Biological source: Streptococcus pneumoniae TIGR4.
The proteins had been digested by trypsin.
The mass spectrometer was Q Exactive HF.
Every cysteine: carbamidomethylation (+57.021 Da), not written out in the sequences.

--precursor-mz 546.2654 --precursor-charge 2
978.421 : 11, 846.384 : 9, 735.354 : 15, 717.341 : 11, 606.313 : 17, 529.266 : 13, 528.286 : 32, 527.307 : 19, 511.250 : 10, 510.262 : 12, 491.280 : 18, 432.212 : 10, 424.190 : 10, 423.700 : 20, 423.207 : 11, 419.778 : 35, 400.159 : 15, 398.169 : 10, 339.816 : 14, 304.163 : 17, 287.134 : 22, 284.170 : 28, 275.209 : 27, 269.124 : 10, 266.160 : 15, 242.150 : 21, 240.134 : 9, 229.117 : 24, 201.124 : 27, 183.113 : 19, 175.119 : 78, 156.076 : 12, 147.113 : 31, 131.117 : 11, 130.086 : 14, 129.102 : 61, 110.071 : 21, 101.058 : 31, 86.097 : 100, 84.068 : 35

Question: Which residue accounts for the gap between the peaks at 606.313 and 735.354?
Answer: Between the peaks lies a gap of 129.041, matching glutamate (E), for which the residue mass is 129.043.

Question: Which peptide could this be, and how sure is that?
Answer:
- LDQEDSEKK | 0.99

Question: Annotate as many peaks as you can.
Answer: immonium L/I (86.10), y1-H2O (129.10), y1-NH3 (130.09), y1 (147.11), a2 (201.12), b2 (229.12), y2 (275.21), y7-H2O 2+ (423.21), y7-NH3 2+ (423.70), y7 2+ (432.21), y4 (491.28), y5 (606.31), y6-H2O (717.34), y6 (735.35), y7-NH3 (846.38), y8 (978.42)

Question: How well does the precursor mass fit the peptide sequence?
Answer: Calculation gives m/z 546.2644, hence an error of +1.8 ppm.

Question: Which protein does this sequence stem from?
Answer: Mid-cell-anchored protein Z (mapZ, Q8DR55), residues 147 to 155.

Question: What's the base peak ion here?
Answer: That's immonium L/I at m/z 86.097, in other words the immonium ion of leucine or isoleucine.

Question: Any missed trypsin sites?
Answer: Cleavage did not occur after K8; the total is 1.